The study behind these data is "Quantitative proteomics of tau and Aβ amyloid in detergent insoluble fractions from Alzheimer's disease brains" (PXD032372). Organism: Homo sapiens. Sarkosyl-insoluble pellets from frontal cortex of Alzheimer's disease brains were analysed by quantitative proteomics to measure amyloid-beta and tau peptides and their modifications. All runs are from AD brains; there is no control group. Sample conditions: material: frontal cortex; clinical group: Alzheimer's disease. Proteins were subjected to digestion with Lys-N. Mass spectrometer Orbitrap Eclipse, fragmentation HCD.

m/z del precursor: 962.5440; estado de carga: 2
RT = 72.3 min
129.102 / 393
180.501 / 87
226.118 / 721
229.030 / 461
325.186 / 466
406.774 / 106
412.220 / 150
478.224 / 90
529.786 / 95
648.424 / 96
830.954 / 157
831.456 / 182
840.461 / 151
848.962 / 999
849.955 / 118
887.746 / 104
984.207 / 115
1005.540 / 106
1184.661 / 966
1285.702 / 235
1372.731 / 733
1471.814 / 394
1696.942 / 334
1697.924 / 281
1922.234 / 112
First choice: KVPQVSTPTLVEVSRNLG
Assignment confidence: 0.90
Calculated mass: 1923.0789 Da | Intensity explained: 67% | Backbone bonds with an ion: 5 of 17 | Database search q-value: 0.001 | Source protein: Albumin (ALB, P02768) | Residues: 438-455 | Organism: Homo sapiens | Order not shown by the fragments: K1-V2, P3-Q4, P8-G18
Annotated peaks: y11 1184.661, y12 1285.702, y13 1372.731, y14 1471.814, y16 1696.942, y16^2+ 848.962, y16-NH3^2+ 840.461, int(PQ) 226.118, int(VPQ) 325.186, int(PQVS) 412.220